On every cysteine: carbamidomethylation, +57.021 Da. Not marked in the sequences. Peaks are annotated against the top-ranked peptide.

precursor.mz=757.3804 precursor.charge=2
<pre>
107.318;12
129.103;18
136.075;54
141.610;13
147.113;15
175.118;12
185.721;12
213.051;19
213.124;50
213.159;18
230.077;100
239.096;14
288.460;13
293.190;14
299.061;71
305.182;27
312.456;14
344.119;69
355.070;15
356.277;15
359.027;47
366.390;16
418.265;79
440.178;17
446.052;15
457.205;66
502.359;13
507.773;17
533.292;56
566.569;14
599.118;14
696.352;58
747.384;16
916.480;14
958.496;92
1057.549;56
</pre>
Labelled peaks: {"y1": 147.113, "y3": 305.182, "y4": 418.265, "y5": 533.292, "y6": 696.352, "y8": 958.496, "y9": 1057.549, "b2": 230.077, "b3": 344.119, "b4": 457.205, "y1-H2O": 129.103, "b2-NH3": 213.051, "b4-NH3": 440.178, "internal-LV": 213.159, "immonium Y": 136.075}
Best candidate: NDNLVYVYN(+0.98)LGTK (prob. 99%)
Mods: deamidation on N9
Molecular formula: C68H104N16O23
Explained intensity: 64%
Backbone bonds with an ion: 9 of 12
From protein: Laminin subunit alpha-4 (LAMA4, Q16363)
Order taken from the database: N1-D2, Y6-V7, G11-T12

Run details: The sample material stems from Homo sapiens. Label-free proteomics compared omental adipose tissue from individuals with gestational diabetes mellitus and individuals with normal glucose tolerance to find proteins linked to insulin resistance. Six patients per group were analysed, and follow-up knockdown work used 3T3-L1 adipocytes. Recorded for this sample: material: omental adipose tissue; method: label-free, Q Exactive. Enzymatic digestion was performed using trypsin. Method used for fragmentation: HCD.